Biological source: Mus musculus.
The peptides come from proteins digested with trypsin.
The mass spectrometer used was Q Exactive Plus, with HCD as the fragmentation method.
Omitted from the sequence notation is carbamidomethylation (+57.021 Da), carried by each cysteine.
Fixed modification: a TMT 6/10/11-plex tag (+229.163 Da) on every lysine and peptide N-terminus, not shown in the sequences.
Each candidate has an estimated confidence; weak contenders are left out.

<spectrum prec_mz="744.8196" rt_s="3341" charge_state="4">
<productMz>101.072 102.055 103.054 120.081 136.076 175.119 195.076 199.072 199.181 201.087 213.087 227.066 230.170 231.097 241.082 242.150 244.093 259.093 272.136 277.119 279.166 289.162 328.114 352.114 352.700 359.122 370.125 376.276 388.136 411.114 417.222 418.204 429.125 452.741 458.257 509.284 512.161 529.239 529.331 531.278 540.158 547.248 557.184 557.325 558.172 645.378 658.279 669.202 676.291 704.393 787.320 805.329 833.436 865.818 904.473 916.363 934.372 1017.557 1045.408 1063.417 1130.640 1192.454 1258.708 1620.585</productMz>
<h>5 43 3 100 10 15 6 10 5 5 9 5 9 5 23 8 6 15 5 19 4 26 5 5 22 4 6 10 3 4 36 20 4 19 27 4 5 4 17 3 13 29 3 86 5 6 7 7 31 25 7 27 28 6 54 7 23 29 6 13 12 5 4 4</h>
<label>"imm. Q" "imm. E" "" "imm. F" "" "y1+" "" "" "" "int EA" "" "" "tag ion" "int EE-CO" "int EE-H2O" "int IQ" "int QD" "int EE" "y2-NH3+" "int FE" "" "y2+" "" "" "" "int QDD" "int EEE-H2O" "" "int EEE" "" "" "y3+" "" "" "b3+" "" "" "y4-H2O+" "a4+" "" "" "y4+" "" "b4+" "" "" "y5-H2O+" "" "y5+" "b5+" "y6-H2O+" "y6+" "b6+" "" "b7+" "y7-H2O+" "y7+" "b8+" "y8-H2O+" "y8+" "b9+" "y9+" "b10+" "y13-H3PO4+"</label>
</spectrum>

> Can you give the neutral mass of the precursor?
Using (m/z − 1.00728) × 4, the mass is 2975.249 Da.

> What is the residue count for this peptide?
The peptide is 23 residues long.

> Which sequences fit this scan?
GGNVFEALIQDDS(ph)EEEEEEEENR
ID confidence: 0.99
Close rivals: none close

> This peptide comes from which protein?
ATP-binding cassette sub-family F member 1 (Abcf1, Q6P542), residues 126 to 148.

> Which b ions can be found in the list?
b3, b4, b5, b6, b7, b8, b9 and b10.

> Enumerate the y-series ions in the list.
y1, y2, y3, y4, y5, y6, y7, y8 and y9.